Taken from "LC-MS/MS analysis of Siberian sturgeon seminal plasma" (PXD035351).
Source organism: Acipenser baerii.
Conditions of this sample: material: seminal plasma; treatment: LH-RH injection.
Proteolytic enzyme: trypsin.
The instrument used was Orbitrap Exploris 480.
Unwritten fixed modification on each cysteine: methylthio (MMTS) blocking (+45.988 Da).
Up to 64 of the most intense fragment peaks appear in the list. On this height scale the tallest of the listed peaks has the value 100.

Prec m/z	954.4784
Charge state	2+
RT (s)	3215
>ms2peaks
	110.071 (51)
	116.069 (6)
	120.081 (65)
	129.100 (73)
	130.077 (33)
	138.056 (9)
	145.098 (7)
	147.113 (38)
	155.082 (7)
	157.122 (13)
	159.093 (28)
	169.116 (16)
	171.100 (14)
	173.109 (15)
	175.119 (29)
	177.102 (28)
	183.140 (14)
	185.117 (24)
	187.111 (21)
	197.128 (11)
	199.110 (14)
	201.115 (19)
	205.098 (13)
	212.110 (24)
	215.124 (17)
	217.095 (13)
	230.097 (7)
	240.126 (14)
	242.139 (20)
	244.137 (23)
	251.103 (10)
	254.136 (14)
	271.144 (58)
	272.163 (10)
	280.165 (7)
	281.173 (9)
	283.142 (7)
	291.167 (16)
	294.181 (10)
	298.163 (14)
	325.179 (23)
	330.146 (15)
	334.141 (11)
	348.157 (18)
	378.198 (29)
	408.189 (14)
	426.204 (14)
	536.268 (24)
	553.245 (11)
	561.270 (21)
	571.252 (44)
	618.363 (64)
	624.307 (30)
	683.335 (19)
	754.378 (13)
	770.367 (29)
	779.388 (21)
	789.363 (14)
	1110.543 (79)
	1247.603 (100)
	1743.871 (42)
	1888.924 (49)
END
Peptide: YPSLSIHGIEGAFSASGSK
ID confidence: 98%
Modifications: none; Theoretical neutral mass: 1906.9425 Da; Explained intensity: 33%; Bonds covered: 9 of 18; Order not fixed by the main ion series: Y1-S3, L4-I6, G8-G11, S14-A15, G17-S18
Peak labels:
  147.113 y1
  291.167 y3
  378.198 y4
  536.268 y6
  683.335 y7
  754.378 y8
  1110.543 y12
  1247.603 y13
  624.307 y13++
  348.157 b3
  330.146 b3-H2O
  110.071 imm. H
  120.081 imm. F